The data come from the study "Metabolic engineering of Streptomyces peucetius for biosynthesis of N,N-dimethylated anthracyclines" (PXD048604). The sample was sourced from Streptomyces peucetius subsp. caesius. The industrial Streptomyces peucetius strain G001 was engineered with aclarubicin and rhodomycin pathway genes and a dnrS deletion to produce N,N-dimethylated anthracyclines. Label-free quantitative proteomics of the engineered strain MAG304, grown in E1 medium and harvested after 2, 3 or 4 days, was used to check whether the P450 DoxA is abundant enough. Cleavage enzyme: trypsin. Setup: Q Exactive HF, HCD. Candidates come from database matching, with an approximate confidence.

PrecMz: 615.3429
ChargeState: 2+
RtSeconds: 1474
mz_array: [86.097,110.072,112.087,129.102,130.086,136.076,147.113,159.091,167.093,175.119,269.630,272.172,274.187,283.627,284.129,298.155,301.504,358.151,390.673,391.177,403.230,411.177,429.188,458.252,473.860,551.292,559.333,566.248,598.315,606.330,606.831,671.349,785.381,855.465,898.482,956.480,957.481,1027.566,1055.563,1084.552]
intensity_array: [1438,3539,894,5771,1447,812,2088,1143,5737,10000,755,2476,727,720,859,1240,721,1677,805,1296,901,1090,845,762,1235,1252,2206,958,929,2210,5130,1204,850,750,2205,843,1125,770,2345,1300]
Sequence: KWLQDRVER
Est. probability: 99%
Alternatives: none
Elemental formula: C54H88N18O15 | Matched intensity: 49% | Cleavages seen: 5 of 8 | Protein: Multifunctional oxoglutarate decarboxylase/oxoglutarate dehydrogenase thiamine pyrophosphate-binding subunit/dihydrolipoyllysine-residue succinyltransferase subunit (OGH68_24680, A0ABY6IBF5) | Organism: Streptomyces peucetius | Precursor neutral mass: 1228.671 Da
Assignments: 86.097 imm. L/I | 112.087 imm. R-NH3 | 159.091 imm. W | 175.119 y1 | 298.155 b2-NH3 | 403.230 y3 | 458.252 y7^2 | 551.292 y8^2 | 559.333 y4 | 606.330 parent-H2O^2 | 606.831 parent-NH3^2 | 671.349 b5 | 785.381 y6-NH3 | 898.482 y7-NH3 | 1027.566 a8 | 1055.563 b8 | 1084.552 y8-NH3